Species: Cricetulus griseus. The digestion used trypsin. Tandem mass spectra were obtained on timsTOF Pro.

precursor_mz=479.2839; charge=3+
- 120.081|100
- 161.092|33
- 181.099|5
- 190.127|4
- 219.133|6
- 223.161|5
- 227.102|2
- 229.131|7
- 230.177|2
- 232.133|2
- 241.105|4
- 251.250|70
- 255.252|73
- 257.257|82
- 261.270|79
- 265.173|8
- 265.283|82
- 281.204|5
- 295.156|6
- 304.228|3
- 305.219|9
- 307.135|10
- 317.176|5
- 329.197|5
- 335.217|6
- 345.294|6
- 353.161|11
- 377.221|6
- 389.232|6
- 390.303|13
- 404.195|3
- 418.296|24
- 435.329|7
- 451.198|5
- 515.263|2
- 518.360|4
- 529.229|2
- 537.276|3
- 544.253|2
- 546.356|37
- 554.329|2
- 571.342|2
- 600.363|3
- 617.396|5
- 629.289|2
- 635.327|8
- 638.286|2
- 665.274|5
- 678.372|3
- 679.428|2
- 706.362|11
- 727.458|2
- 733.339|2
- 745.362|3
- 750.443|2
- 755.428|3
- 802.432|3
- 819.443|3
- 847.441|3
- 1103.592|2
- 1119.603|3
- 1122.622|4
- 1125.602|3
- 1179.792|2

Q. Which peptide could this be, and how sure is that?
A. [TMTpro]-LQALAGFQQR - 95%

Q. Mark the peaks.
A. F immonium at 120.081, a1 at 390.303, int. FQQ at 404.195, b1 at 418.296, a2 at 518.360, b2 at 546.356, b3-NH3 at 600.363, b3 at 617.396, y5 at 635.327, y6 at 706.362, y7-NH3 at 802.432, y7 at 819.443

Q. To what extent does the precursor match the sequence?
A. Calc. m/z 479.2829, error +2.1 ppm.

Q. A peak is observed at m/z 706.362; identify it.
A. That peak, m/z 706.362, is y6: the last 6 residues (AGFQQR), charge 1+.

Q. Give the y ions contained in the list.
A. y5, y6 and y7.